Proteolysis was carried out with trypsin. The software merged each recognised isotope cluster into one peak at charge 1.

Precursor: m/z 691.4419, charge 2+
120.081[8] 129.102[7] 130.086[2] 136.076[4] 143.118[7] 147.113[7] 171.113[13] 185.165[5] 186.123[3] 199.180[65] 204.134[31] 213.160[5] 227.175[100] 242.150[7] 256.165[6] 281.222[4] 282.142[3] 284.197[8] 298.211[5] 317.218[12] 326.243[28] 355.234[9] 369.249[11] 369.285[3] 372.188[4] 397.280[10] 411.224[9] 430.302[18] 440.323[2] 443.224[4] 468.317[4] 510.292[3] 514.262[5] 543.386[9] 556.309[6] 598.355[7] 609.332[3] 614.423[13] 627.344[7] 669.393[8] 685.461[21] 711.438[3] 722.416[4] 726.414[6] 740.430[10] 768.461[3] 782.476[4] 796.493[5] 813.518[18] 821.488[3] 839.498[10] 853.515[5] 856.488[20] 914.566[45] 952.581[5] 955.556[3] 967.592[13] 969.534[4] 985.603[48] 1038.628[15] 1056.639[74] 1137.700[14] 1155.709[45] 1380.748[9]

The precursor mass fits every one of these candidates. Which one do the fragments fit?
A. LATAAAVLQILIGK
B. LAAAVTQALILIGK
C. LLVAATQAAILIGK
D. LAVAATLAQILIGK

Option: C; peptide: LLVAATQAAILIGK. Matched ions (b and y): 9 for A, 9 for B, 19 for C and 10 for D.

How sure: 0.99
Ion assignments: [(227.175, "b2"), (1056.639, "y11"), (199.180, "a2"), (985.603, "y10"), (914.566, "y9"), (1155.709, "y12"), (204.134, "y2"), (326.243, "b3"), (685.461, "y7"), (430.302, "y4"), (813.518, "y8"), (1038.628, "y11-H2O"), (1137.700, "y12-H2O"), (614.423, "y6"), (171.113, "internal VA"), (967.592, "y10-H2O"), (317.218, "y3"), (369.249, "internal AAIL"), (397.280, "b4"), (839.498, "b9"), (355.234, "internal LVAA"), (543.386, "y5"), (284.197, "internal LVA"), (242.150, "internal VAA"), (143.118, "internal VA-CO"), (129.102, "y1-H2O"), (147.113, "y1"), (256.165, "internal AAI"), (213.160, "internal LV"), (185.165, "internal LV-CO"), (952.581, "b10"), (796.493, "y8-NH3"), (298.211, "internal AIL"), (468.317, "b5"), (372.188, "internal AATQ"), (768.461, "b8"), (821.488, "b9-H2O"), (369.285, "a4"), (186.123, "y2-H2O"), (440.323, "a5"), (130.086, "y1-NH3")]